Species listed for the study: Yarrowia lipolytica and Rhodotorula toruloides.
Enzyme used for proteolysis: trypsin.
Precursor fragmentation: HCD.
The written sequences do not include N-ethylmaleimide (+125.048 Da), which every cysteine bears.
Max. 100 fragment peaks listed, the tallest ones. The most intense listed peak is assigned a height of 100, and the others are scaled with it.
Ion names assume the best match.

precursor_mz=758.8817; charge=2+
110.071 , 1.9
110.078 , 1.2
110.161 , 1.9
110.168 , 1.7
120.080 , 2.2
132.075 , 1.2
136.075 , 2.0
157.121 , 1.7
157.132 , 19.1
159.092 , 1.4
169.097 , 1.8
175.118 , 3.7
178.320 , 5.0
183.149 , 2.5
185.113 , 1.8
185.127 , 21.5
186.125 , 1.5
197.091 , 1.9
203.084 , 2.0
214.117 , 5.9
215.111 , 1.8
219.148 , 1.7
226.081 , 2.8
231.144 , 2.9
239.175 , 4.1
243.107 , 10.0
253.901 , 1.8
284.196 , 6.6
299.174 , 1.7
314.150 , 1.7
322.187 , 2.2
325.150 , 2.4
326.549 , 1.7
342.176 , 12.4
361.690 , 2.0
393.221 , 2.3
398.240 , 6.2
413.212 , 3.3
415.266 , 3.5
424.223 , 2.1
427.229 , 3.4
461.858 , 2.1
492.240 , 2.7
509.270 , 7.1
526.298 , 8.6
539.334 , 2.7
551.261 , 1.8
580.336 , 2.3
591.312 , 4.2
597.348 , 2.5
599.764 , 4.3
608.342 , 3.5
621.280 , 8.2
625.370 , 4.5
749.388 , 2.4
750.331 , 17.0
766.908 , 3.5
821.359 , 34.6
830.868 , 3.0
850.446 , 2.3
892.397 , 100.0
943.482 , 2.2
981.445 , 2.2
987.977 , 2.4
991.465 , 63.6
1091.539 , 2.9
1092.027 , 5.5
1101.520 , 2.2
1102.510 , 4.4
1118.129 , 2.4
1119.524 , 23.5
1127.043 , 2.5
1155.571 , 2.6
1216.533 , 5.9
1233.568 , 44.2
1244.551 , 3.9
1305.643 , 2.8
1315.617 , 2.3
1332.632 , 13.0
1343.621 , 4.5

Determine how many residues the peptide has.
It contains 13 residues.

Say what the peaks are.
175.118 y1+
393.221 y3+
621.280 y4+
750.331 y5+
821.359 y6+
892.397 y7+
991.465 y8+
1119.524 y9+
1233.568 y10+
1332.632 y11+
185.127 b2+
284.196 b3+
398.240 b4+
526.298 b5+
625.370 b6+
1101.520 y9-H2O+
551.261 y9-H2O++
1216.533 y10-NH3+
1315.617 y11-NH3+
509.270 b5-NH3+
608.342 b6-NH3+
157.132 a2+
186.125 int. VN-CO
214.117 int. VN
215.111 int. NQ-CO
243.107 int. NQ
342.176 int. VNQ
413.212 int. NQVA
120.080 F immonium

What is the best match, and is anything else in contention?
ALVNQVAAECFAR (very strong, 99%)

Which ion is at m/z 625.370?
That's b6+ at m/z 625.370, in other words the first 6 residues (ALVNQV), charge 1+.

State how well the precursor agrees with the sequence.
The theoretical m/z is 758.8825, which gives an error of -1.0 ppm.

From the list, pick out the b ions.
b2, b3, b4, b5 and b6.

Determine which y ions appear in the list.
y1, y3, y4, y5, y6, y7, y8, y9, y10 and y11.